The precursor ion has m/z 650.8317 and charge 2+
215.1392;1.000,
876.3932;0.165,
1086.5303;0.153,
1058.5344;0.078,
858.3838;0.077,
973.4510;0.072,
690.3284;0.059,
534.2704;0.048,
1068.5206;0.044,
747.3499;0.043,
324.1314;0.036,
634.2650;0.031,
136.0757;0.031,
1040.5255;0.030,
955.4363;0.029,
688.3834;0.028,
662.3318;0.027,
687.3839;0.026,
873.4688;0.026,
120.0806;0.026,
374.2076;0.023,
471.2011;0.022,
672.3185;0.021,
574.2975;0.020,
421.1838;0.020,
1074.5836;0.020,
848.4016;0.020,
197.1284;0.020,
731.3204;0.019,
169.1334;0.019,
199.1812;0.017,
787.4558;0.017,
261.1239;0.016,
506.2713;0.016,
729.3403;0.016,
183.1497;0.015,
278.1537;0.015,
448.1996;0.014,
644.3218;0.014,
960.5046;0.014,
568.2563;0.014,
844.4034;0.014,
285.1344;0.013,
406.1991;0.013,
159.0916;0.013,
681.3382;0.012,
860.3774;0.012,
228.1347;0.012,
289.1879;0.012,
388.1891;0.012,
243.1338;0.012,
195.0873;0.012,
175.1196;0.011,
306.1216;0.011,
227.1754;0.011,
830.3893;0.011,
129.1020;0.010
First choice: EIYFHGEPIPV (confident, 99%)
PTMs: none; Neutral mass: 1299.649 Da; Residues the ladder does not order: E1-I2, F4-H5, P10-V11
Fragment ions:
120.0806: imm F
136.0757: imm Y
195.0873: internal-HG
197.1284: y2-H2O
215.1392: y2
243.1338: b2
285.1344: internal-FH
306.1216: internal-HGE-H2O
324.1314: internal-HGE
388.1891: b3-H2O
406.1991: b3
421.1838: internal-HGEP
448.1996: internal-YFH
471.2011: internal-FHGE
662.3318: a5
672.3185: b5-H2O
690.3284: b5
729.3403: b6-H2O
747.3499: b6
848.4016: a7
858.3838: b7-H2O
876.3932: b7
955.4363: b8-H2O
973.4510: b8
1040.5255: y9-H2O
1058.5344: y9
1068.5206: b9-H2O
1086.5303: b9

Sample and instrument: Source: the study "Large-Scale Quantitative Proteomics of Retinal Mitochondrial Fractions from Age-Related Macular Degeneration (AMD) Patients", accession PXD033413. Sample source (organism): Homo sapiens. Sample conditions: material: retinal pigment epithelium, organelle-enriched fraction; clinical group: no AMD (Minnesota Grading System stage 1). The proteins were cleaved with trypsin. For these measurements the instrument was Orbitrap Fusion Lumos.